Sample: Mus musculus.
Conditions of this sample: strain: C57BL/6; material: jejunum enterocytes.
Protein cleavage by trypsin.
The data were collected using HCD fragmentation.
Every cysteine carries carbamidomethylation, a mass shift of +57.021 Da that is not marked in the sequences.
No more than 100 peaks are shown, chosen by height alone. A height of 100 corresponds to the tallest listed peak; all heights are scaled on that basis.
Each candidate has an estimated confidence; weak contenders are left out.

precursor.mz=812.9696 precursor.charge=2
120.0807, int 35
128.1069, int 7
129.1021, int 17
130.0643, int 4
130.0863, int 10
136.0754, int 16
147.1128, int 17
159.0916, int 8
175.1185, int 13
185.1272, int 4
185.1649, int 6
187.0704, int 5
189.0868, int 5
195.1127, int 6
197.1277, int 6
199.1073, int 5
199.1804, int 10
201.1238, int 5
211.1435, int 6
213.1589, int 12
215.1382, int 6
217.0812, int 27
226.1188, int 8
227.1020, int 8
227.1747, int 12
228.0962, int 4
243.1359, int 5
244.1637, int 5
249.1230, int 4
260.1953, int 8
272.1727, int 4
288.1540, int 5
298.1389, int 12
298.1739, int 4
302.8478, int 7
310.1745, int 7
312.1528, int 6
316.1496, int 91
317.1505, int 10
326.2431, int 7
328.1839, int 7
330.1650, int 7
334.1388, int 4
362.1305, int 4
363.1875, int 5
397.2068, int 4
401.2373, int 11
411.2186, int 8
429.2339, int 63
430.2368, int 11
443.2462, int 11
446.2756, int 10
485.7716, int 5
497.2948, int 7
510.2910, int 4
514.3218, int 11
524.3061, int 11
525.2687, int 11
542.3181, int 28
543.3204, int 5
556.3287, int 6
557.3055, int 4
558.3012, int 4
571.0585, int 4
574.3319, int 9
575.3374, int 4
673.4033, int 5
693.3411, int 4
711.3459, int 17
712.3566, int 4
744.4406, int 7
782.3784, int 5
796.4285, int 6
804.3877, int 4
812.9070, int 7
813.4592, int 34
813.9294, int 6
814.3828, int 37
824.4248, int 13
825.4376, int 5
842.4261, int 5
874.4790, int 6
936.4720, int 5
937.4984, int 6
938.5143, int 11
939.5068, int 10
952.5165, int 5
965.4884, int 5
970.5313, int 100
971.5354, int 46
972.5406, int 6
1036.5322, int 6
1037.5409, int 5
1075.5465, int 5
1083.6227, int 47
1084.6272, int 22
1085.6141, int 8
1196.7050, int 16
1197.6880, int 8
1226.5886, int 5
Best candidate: TDVLILPEAVQWIK
Reliability: near certain
Mods: none | Formula: C77H125N17O21 | Matched intensity: 63% | Cleavages seen: 11 of 13 | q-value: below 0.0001 | Source protein: Endoplasmic reticulum aminopeptidase 1 (Erap1, Q9EQH2) | Neutral mass: 1623.925 Da | Order taken from the database: T1-D2, P7-E8
Fragment matches: 129.1021 y1-18, 130.0863 y1-17, 147.1128 y1, 159.0916 Imm-W, 185.1649 internal VL-28, 189.0868 a2, 199.1073 internal PE-28, 199.1804 internal LI-28, 211.1435 internal LP, 213.1589 internal VL, 217.0812 b2, 227.1020 internal PE, 227.1747 internal LI, 260.1953 y2, 288.1540 a3, 298.1389 b3-18, 316.1496 b3, 317.1505 b3+i, 326.2431 internal VLI, 328.1839 internal DVL, 397.2068 internal PEAV, 401.2373 a4, 411.2186 b4-18, 429.2339 b4, 430.2368 b4+i, 446.2756 y3, 485.7716 y8^2, 514.3218 a5, 524.3061 b5-18, 525.2687 internal PEAVQ, 542.3181 b5, 543.3204 b5+i, 557.3055 y4-17, 574.3319 y4, 575.3374 y4+i, 673.4033 y5, 711.3459 internal PEAVQW, 744.4406 y6, 970.5313 y8, 971.5354 y8+i, 972.5406 y8+2i, 1083.6227 y9, 1084.6272 y9+i, 1196.7050 y10